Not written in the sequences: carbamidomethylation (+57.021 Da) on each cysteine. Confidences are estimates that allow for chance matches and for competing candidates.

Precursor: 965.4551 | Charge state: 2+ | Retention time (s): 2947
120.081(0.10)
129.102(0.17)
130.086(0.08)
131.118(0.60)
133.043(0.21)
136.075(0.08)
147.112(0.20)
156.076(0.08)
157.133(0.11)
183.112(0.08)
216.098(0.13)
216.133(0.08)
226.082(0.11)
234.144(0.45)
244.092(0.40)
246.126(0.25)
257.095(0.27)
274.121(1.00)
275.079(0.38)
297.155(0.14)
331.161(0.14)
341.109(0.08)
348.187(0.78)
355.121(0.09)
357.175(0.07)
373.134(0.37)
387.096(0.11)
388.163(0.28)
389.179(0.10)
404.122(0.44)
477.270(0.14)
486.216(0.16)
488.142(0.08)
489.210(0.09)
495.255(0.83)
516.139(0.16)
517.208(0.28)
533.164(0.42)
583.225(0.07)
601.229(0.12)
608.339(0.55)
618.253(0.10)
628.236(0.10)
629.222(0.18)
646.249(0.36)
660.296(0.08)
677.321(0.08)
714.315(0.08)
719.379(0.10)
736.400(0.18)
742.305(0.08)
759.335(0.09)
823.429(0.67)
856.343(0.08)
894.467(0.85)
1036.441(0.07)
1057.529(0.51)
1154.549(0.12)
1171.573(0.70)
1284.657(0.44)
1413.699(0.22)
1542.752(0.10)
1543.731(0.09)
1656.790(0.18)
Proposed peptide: ICNEELNYASQLFNSK
Reliability: 0.99
Modifications: only the fixed ones
Formula: C83H128N22O29S
Precursor mass error: +0.9 ppm
Explained intensity: 84%
Cleavages seen: 14 of 15
Identified fragments: 147.112 [y1]; 234.144 [y2]; 348.187 [y3]; 495.255 [y4]; 608.339 [y5]; 736.400 [y6]; 823.429 [y7]; 894.467 [y8]; 1057.529 [y9]; 1171.573 [y10]; 1284.657 [y11]; 1413.699 [y12]; 1542.752 [y13]; 1656.790 [y14]; 274.121 [b2]; 388.163 [b3]; 517.208 [b4]; 646.249 [b5]; 759.335 [b6]; 1036.441 [b8]; 129.102 [y1-18]; 130.086 [y1-17]; 216.133 [y2-18]; 331.161 [y3-17]; 1154.549 [y10-17]; 628.236 [b5-18]; 629.222 [b5-17]; 742.305 [b6-17]; 856.343 [b7-17]; 246.126 [a2]; 489.210 [a4]; 618.253 [a5]; 216.098 [internal-SQ]; 226.082 [internal-NE-18]; 244.092 [internal-NE]; 275.079 [internal-CN]; 355.121 [internal-NEE-18]; 357.175 [internal-ELN]; 373.134 [internal-NEE]; 404.122 [internal-CNE]; 486.216 [internal-NEEL]; 533.164 [internal-CNEE]; 120.081 [imm F]; 133.043 [imm C(cam)]; 136.075 [imm Y]

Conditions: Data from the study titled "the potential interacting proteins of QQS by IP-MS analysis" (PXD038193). Source species: Arabidopsis thaliana. Experimental condition: material: anthers; time: flower stage 12-15; genotype: wild type; extract: anti-FLAG immunoprecipitation. Protease used: trypsin. Setup: LTQ, HCD.